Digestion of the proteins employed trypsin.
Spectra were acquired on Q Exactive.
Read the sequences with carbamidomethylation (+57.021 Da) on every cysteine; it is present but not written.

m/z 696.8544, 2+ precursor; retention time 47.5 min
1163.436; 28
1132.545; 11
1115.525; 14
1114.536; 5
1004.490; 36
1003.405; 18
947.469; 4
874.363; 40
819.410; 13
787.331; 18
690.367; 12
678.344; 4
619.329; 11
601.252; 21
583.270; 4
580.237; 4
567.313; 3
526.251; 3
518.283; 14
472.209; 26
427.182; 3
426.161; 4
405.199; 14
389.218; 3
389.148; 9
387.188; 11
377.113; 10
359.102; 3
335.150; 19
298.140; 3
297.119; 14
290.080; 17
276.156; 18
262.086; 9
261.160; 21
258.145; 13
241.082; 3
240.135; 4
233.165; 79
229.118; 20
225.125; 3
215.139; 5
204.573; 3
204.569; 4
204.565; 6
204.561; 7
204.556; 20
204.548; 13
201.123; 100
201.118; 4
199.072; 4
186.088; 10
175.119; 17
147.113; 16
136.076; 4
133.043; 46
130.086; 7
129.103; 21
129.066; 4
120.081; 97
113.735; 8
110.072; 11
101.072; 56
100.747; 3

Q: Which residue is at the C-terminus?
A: Lysine, K.

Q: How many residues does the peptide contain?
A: The peptide has 12 residues.

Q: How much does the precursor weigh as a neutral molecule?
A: 1391.694 Da, which is the difference m/z − 1.00728 multiplied by 2.

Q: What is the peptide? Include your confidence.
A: FLQGQEATIEEK
ID confidence: confident, 99%
Competing matches: none found

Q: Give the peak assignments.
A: immonium F at 120.081, a(2) at 233.165, immonium Q at 101.072, y(9) at 1004.490, y(1)-H2O at 129.103, b(2) at 261.160, y(2) at 276.156, y(1) at 147.113, y(10)-NH3 at 1115.525, y(4) at 518.283, y(3) at 405.199, y(2)-H2O at 258.145, y(7) at 819.410, y(6) at 690.367, y(3)-H2O at 387.188, y(10) at 1132.545, y(5) at 619.329, y(1)-NH3 at 130.086, y(10)-H2O at 1114.536, y(8) at 947.469, b(3) at 389.218

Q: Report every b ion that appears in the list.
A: b2 and b3.

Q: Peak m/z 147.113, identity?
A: The identity of the m/z 147.113 peak is y(1): the last residue (K), charge 1+.